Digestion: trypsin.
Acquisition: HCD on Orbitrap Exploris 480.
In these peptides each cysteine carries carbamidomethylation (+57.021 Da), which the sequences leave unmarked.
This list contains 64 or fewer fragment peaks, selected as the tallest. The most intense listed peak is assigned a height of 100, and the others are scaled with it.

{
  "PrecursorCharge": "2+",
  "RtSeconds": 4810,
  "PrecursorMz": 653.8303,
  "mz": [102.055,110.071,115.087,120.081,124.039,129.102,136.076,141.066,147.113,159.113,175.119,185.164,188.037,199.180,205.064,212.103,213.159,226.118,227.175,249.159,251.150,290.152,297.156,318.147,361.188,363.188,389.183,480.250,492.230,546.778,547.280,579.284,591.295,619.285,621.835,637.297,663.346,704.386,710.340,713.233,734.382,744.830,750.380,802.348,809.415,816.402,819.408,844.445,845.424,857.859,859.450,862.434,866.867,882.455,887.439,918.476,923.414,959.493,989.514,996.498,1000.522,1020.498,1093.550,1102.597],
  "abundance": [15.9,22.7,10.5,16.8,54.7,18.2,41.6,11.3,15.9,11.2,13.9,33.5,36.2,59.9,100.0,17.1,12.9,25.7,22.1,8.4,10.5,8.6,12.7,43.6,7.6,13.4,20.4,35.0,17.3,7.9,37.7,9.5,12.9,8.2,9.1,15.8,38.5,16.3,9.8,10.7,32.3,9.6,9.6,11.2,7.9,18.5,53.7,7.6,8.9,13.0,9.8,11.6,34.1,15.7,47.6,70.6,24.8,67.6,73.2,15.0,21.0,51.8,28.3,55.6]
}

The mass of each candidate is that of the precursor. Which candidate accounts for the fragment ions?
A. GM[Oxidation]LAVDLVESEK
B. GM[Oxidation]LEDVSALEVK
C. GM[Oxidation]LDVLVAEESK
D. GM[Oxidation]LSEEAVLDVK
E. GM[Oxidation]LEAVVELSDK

Final answer: A, GM[Oxidation]LAVDLVESEK.

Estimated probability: 0.99
Fragment assignments: 102.055 = imm. E, 129.102 = y1-H2O, 141.066 = b2-CH4SO, 147.113 = y1, 205.064 = b2, 290.152 = a3, 318.147 = b3, 361.188 = a4, 363.188 = y3, 389.183 = b4, 492.230 = y4, 591.295 = y5, 621.835 = prec-CH4SO++, 704.386 = y6, 819.408 = y7, 918.476 = y8, 989.514 = y9, 1102.597 = y10
Probable co-eluting peptide: IHPGTFYALPQAPQQYK (3+, m/z 653.67): 251.150 = b2, 663.346 = y5, 734.382 = y6, 816.402 = b7, 862.434 = y7, 887.439 = b8, 959.493 = y8, 1000.522 = b9